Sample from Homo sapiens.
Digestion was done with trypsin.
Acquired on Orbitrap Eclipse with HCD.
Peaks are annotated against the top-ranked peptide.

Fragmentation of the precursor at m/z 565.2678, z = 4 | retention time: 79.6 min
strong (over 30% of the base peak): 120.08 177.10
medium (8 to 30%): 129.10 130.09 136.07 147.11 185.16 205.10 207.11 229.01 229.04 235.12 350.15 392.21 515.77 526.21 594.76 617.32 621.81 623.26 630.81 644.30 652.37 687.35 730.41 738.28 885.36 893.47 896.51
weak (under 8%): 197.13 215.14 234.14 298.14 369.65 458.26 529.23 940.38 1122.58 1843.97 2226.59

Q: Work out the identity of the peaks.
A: [(147.11, "y1 +K"), (617.32, "y5"), (730.41, "y6 +L"), (893.47, "y7 +Y"), (515.77, "y8++ +H"), (630.81, "y10++ +ET"), (687.35, "y11++ +I"), (350.15, "b3 +DPH"), (623.26, "b5 +LC[Carbamidomethyl]"), (738.28, "b6 +D"), (369.65, "b6++"), (885.36, "b7 +F"), (129.10, "y1-H2O"), (130.09, "y1-NH3"), (621.81, "y10-H2O++"), (235.12, "internal PH"), (526.21, "internal HLC[Carbamidomethyl]D"), (120.08, "imm F"), (136.07, "imm Y")]

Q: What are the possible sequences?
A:
- DPHLC[Carbamidomethyl]DFIETHYLNEQVK (0.99)

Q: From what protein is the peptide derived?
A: Ferritin heavy chain (FTH1, P02794), residues 127 to 144.

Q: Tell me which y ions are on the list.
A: y1, y5, y6, y7, y8, y10 and y11.

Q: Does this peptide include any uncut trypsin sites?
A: Count: 0.